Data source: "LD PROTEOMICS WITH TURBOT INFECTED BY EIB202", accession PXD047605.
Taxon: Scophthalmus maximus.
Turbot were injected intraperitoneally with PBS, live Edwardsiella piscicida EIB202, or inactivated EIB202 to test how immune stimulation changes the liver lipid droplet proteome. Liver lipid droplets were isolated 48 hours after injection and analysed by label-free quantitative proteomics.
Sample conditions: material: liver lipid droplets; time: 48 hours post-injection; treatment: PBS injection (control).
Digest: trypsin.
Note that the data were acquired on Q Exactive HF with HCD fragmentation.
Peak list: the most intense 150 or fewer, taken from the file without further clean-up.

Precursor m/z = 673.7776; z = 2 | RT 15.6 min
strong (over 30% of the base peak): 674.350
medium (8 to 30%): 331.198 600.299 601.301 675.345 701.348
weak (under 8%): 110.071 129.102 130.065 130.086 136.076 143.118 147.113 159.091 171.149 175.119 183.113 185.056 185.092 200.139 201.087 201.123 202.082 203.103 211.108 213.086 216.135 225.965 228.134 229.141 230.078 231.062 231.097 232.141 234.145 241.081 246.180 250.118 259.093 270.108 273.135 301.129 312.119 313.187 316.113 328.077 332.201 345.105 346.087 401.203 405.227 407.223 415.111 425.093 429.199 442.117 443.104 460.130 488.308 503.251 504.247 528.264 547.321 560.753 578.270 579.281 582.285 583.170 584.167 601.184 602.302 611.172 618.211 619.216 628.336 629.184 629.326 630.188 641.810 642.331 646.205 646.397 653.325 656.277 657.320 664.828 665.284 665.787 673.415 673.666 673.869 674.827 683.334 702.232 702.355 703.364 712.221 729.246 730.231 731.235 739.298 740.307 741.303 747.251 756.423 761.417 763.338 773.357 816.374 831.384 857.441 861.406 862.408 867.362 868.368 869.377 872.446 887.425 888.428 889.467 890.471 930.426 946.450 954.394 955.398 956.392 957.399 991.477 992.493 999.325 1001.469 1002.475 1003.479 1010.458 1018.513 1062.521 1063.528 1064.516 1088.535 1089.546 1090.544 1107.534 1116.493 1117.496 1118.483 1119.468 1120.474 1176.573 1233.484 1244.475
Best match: DN[+0.9840]DNWTPGDPSK
P(correct): 98%
Formula: C56H79N15O24 | Precursor mass error: -1.2 ppm | Bonds covered: 9 of 11 | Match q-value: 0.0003 | Neutral mass: 1345.541 Da
Fragment matches: 147.11 [y1 +K], 234.15 [y2 +S], 331.20 [y3 +P], 503.25 [y5 +GD], 600.30 [y6 +P], 701.35 [y7 +T], 887.43 [y8 +W], 1001.47 [y9 +N], 1116.49 [y10 +D], 231.06 [b2 +DN[+0.9840]], 346.09 [b3 +D], 460.13 [b4 +N], 646.21 [b5 +W], 747.25 [b6 +T], 129.10 [y1-H2O], 130.09 [y1-NH3], 216.14 [y2-H2O], 313.19 [y3-H2O], 429.20 [y4-NH3], 582.29 [y6-H2O], 683.33 [y7-H2O], 328.08 [b3-H2O], 442.12 [b4-H2O], 443.10 [b4-NH3], 629.18 [b5-NH3], 729.25 [b6-H2O], 730.23 [b6-NH3], 999.33 [b9-NH3], 185.09 [int. PS], 202.08 [int. DN-CO], 213.09 [int. DP], 230.08 [int. DN], 270.11 [int. PGD], 273.14 [int. NW-CO], 301.13 [int. NW], 345.11 [int. N[+0.9840]DN], 159.09 [immonium W], 332.20 [y3 isotope], 601.30 [y6 isotope], 602.30 [y6 2nd isotope], 630.19 [b5-NH3 isotope], 702.36 [y7 isotope], 703.36 [y7 2nd isotope], 731.24 [b6-NH3 isotope], 888.43 [y8 isotope], 1002.48 [y9 isotope], 1003.48 [y9 2nd isotope], 1117.50 [y10 isotope]